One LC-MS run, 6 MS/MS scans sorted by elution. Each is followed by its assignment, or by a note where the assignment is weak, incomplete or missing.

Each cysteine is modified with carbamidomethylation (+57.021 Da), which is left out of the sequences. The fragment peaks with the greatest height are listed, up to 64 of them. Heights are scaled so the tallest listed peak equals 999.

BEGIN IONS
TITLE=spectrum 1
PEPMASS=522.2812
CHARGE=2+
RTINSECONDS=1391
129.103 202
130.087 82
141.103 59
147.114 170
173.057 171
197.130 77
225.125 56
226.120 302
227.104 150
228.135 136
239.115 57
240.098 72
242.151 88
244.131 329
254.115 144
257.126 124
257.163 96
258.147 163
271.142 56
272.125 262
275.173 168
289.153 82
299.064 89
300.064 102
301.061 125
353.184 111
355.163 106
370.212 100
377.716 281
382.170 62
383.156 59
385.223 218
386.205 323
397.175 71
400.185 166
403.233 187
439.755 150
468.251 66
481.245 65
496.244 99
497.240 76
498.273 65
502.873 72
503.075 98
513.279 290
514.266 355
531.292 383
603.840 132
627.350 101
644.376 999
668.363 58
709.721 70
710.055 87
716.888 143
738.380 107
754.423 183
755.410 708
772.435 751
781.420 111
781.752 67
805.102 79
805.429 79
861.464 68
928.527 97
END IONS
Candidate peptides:
1. N(deam)GVQLQQQK - 99%
Theoretical neutral mass: 1042.5407 Da; Measured neutral mass: 1042.548 Da; Order not shown by the fragments: none
Fragment annotation:
- y1-H2O+, 129.103
- y1-NH3+, 130.087
- y1+, 147.114
- b2+, 173.057
- internal-VQ, 228.135
- internal-QL, 242.151
- a3+, 244.131
- b3-H2O+, 254.115
- internal-QQ, 257.126
- y2-H2O+, 257.163
- y2-NH3+, 258.147
- b3+, 272.125
- y2+, 275.173
- internal-QLQ, 370.212
- b4-H2O+, 382.170
- b4-NH3+, 383.156
- y3-H2O+, 385.223
- y3-NH3+, 386.205
- b4+, 400.185
- y3+, 403.233
- b5-NH3+, 496.244
- internal-QLQQ, 498.273
- precursor-H2O++, 513.279
- y4-NH3+, 514.266
- y4+, 531.292
- y5-NH3+, 627.350
- y5+, 644.376
- y6-NH3+, 755.410
- y6+, 772.435
- y8+, 928.527

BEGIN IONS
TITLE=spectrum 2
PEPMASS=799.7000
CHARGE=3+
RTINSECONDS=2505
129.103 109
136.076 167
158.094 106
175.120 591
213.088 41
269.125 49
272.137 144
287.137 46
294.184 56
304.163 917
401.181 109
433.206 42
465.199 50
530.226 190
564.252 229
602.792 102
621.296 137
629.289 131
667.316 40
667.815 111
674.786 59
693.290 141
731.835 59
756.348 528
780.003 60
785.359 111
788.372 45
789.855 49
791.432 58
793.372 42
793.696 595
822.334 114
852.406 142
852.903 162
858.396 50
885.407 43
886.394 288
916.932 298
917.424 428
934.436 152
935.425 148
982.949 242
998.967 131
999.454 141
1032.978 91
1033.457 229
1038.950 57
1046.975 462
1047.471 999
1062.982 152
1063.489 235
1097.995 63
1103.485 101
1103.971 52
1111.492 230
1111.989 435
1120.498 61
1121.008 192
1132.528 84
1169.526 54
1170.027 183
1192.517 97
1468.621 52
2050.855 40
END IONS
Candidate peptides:
1. RDEEVQQ(deam)YREQLEEMEER - 70%
2. RDEEVQ(deam)QYREQLEEMEER - 20%
The peaks do not settle the modification site.
Measured neutral mass: 2396.078 Da
Fragment annotation for the first candidate:
- Y immonium, 136.076
- y1-NH3+, 158.094
- y1+, 175.120
- b2+, 272.137
- y2-NH3+, 287.137
- y2+, 304.163
- b3+, 401.181
- y3+, 433.206
- b4+, 530.226
- y4+, 564.252
- b5+, 629.289
- b10++, 667.815
- y5+, 693.290
- b11++, 731.835
- y11++, 756.348
- b12++, 788.372
- precursor-H2O+++, 793.696
- y6+, 822.334
- b13++, 852.903
- a7+, 858.396
- b7+, 886.394
- b14++, 917.424
- y14++, 934.436
- y7+, 935.425
- b15++, 982.949
- y15++, 998.967
- b16-NH3++, 1038.950
- b16++, 1047.471
- y8+, 1063.489
- b17-NH3++, 1103.485
- b17++, 1111.989
- y17++, 1121.008
- y9+, 1192.517

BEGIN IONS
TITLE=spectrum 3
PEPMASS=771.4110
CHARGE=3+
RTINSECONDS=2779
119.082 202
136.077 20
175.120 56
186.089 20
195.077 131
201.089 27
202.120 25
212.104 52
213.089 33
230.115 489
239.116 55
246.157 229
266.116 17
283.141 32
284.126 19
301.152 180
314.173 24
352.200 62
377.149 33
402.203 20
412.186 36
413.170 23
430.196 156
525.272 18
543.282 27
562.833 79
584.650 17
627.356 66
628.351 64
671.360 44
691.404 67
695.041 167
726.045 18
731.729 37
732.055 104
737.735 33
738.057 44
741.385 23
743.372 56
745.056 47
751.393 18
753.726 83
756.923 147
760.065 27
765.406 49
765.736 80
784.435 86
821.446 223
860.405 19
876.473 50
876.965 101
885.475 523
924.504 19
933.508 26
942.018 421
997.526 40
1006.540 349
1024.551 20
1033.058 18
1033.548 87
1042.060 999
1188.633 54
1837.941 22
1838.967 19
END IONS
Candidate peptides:
1. TQAEIQEMKEALRPLQAEAR - 99%
Theoretical neutral mass: 2311.1954 Da; Measured neutral mass: 2311.211 Da; Order not shown by the fragments: T1-Q2, A11-R13, P14-E18
Fragment annotation:
- y1+, 175.120
- internal-AE, 201.089
- a2+, 202.120
- b2-H2O+, 212.104
- b2-NH3+, 213.089
- b2+, 230.115
- y2+, 246.157
- b3-H2O+, 283.141
- b3-NH3+, 284.126
- b3+, 301.152
- internal-AEI, 314.173
- a4+, 402.203
- b4-H2O+, 412.186
- b4-NH3+, 413.170
- b4+, 430.196
- b5-H2O+, 525.272
- b5+, 543.282
- y10++, 562.833
- y11++, 627.356
- y17+++, 671.360
- y12++, 691.404
- y18+++, 695.041
- y13++, 756.923
- precursor-H2O+++, 765.406
- precursor-NH3+++, 765.736
- y7+, 784.435
- y14++, 821.446
- y15-H2O++, 876.473
- y15-NH3++, 876.965
- y15++, 885.475
- y16-NH3++, 933.508
- y16++, 942.018
- y17-H2O++, 997.526
- y17++, 1006.540
- y18-H2O++, 1033.058
- y18-NH3++, 1033.548
- y18++, 1042.060

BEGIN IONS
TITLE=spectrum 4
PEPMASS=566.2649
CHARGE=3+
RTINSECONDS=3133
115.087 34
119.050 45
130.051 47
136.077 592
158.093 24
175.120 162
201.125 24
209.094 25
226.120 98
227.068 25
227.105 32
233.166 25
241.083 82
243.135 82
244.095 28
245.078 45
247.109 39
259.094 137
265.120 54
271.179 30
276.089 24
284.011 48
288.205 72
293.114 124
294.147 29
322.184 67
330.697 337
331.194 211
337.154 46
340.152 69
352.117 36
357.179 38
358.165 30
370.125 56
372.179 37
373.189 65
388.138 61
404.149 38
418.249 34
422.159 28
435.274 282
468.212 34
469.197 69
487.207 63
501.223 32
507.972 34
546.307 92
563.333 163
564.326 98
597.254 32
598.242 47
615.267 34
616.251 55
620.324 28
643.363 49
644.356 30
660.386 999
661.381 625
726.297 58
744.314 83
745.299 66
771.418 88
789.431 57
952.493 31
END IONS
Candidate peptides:
1. Q(deam)DLEEEYEPQFLR - 70%
2. QDLEEEYEPQFLR isolated at M+1 - 25%
Deamidation and a 13C precursor both add about 1 Da.
Measured neutral mass: 1695.773 Da
Fragment annotation for the first candidate:
- Y immonium, 136.077
- y1-NH3+, 158.093
- y1+, 175.120
- internal-EP-H2O, 209.094
- internal-PQ, 226.120
- b2-H2O+, 227.068
- internal-EP, 227.105
- internal-EE-H2O, 241.083
- internal-LE, 243.135
- b2+, 245.078
- internal-EE, 259.094
- internal-EY-CO, 265.120
- y2-NH3+, 271.179
- y2+, 288.205
- internal-EY, 293.114
- y5-NH3++, 322.184
- y5++, 330.697
- b3-H2O+, 340.152
- b3+, 358.165
- internal-EEE-H2O, 370.125
- internal-LEE, 372.179
- internal-PQF, 373.189
- internal-EEE, 388.138
- internal-EEY-H2O, 404.149
- y3-NH3+, 418.249
- internal-EEY, 422.159
- y3+, 435.274
- b4-H2O+, 469.197
- b4+, 487.207
- internal-LEEE, 501.223
- y4-NH3+, 546.307
- y4+, 563.333
- b5-H2O+, 598.242
- b5+, 616.251
- y5-NH3+, 643.363
- y5+, 660.386
- b6+, 745.299
- y6-H2O+, 771.418
- y6+, 789.431
- y7+, 952.493

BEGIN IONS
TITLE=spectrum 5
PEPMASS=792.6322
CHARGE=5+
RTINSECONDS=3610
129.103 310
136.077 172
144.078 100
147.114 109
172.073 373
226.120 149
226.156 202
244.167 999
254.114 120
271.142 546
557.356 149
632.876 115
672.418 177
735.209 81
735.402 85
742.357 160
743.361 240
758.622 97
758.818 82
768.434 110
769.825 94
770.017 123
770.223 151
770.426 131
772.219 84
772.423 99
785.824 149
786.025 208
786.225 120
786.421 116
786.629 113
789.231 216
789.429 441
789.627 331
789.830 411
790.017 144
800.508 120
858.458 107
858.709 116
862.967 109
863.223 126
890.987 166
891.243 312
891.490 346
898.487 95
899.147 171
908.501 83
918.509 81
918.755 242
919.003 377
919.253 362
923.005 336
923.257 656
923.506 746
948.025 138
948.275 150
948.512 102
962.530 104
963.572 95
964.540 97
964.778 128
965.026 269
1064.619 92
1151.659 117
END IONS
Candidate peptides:
1. NGVQLQQQKNKEMEQLRLSLAEELSTYKAMLLPK - 90%
Theoretical neutral mass: 3958.1020 Da; Measured neutral mass: 3958.125 Da; Order not shown by the fragments: Q4-K11, E12-L20, A21-E23, A29-L32
Fragment annotation:
- y1-H2O+, 129.103
- Y immonium, 136.077
- a2+, 144.078
- y1+, 147.114
- b2+, 172.073
- y2-H2O+, 226.156
- y2+, 244.167
- b3-NH3+, 254.114
- b3+, 271.142
- y11++, 632.876
- y6+, 672.418
- y33^5, 769.825
- precursor-NH3^5, 789.231
- b20+++, 789.429
- y7+, 800.508
- y23+++, 898.487
- b23+++, 899.147
- y8+, 963.572
- y9+, 1064.619
- y10+, 1151.659

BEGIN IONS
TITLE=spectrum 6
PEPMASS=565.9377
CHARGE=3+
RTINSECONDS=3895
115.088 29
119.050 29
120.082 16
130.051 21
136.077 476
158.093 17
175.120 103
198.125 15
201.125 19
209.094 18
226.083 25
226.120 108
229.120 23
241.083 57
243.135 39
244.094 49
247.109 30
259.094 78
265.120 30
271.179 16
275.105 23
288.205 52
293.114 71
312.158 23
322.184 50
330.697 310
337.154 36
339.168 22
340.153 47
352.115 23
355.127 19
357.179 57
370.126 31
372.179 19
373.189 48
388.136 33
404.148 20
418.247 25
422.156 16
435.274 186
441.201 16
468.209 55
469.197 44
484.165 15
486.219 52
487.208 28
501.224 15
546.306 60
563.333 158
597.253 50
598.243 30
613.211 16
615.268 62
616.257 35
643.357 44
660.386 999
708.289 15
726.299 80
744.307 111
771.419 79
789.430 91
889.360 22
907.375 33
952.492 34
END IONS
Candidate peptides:
1. QDLEEEYEPQFLR - 99%
Theoretical neutral mass: 1694.7788 Da; Measured neutral mass: 1694.791 Da; Order not shown by the fragments: Q1-D2
Fragment annotation:
- F immonium, 120.082
- Y immonium, 136.077
- y1-NH3+, 158.093
- y1+, 175.120
- internal-PQ-CO, 198.125
- internal-DL-CO, 201.125
- b2-H2O+, 226.083
- internal-PQ, 226.120
- internal-DL, 229.120
- internal-EE-H2O, 241.083
- internal-LE, 243.135
- b2+, 244.094
- internal-EE, 259.094
- internal-EY-CO, 265.120
- y2-NH3+, 271.179
- internal-EY-H2O, 275.105
- y2+, 288.205
- internal-EY, 293.114
- y5-NH3++, 322.184
- y5++, 330.697
- b3-H2O+, 339.168
- b3-NH3+, 340.153
- b3+, 357.179
- internal-EEE-H2O, 370.126
- internal-LEE, 372.179
- internal-PQF, 373.189
- internal-EEE, 388.136
- internal-EEY-H2O, 404.148
- y3-NH3+, 418.247
- internal-EEY, 422.156
- y3+, 435.274
- b4-H2O+, 468.209
- b4-NH3+, 469.197
- b4+, 486.219
- internal-DLEE, 487.208
- internal-LEEE, 501.224
- y4-NH3+, 546.306
- y4+, 563.333
- b5-H2O+, 597.253
- b5-NH3+, 598.243
- b5+, 615.268
- y5-NH3+, 643.357
- y5+, 660.386
- b6-H2O+, 726.299
- b6+, 744.307
- y6-H2O+, 771.419
- y6+, 789.430
- b7-H2O+, 889.360
- b7+, 907.375
- y7+, 952.492

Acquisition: This one is from Homo sapiens. The digesting enzyme was trypsin. Fragmentation | HCD.